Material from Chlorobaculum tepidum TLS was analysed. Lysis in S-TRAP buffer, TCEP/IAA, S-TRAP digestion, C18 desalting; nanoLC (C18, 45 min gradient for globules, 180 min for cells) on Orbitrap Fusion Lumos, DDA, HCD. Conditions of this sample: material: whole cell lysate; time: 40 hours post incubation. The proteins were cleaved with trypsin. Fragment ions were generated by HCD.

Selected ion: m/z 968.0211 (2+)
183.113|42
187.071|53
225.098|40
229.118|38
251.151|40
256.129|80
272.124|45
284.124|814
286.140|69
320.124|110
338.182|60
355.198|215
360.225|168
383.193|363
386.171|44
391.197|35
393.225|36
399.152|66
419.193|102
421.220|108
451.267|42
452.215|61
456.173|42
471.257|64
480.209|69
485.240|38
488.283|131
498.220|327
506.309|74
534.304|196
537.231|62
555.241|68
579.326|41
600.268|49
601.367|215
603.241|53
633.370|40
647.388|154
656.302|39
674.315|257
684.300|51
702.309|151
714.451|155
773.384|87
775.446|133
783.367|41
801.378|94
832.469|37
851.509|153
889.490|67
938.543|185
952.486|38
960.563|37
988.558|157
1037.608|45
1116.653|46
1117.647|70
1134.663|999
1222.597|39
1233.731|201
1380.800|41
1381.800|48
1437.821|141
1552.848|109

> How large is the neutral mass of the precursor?
(m/z − 1.00728) × 2 = 1934.028 Da.

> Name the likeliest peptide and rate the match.
PGEVDGFVPVSHLLQGGVK, probability 0.99

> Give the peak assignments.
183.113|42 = ?
187.071|53 = int(GE)
225.098|40 = int(SH)
229.118|38 = int(EV)
251.151|40 = int(HL)
256.129|80 = a3
272.124|45 = int(VDG)
284.124|814 = b3
286.140|69 = int(GEV)
320.124|110 = int(DGF)
338.182|60 = int(SHL)
355.198|215 = a4
360.225|168 = y4
383.193|363 = b4
386.171|44 = ?
391.197|35 = ?
393.225|36 = ?
399.152|66 = ?
419.193|102 = int(VDGF)
421.220|108 = int(PVSH)
451.267|42 = int(SHLL)
452.215|61 = ?
456.173|42 = ?
471.257|64 = y5-NH3
480.209|69 = b5-H2O
485.240|38 = ?
488.283|131 = y5
498.220|327 = b5
506.309|74 = ?
534.304|196 = int(PVSHL)
537.231|62 = b6-H2O
555.241|68 = b6
579.326|41 = ?
600.268|49 = ?
601.367|215 = y6
603.241|53 = ?
633.370|40 = ?
647.388|154 = int(PVSHLL)
656.302|39 = ?
674.315|257 = a7
684.300|51 = b7-H2O
702.309|151 = b7
714.451|155 = y7
773.384|87 = a8
775.446|133 = ?
783.367|41 = b8-H2O
801.378|94 = b8
832.469|37 = ?
851.509|153 = y8
889.490|67 = ?
938.543|185 = y9
952.486|38 = ?
960.563|37 = ?
988.558|157 = ?
1037.608|45 = y10
1116.653|46 = y11-H2O
1117.647|70 = ?
1134.663|999 = y11
1222.597|39 = ?
1233.731|201 = y12
1380.800|41 = y13
1381.800|48 = y13 13C
1437.821|141 = y14
1552.848|109 = y15

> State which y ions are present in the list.
y4, y5, y6, y7, y8, y9, y10, y11, y12, y13, y14 and y15.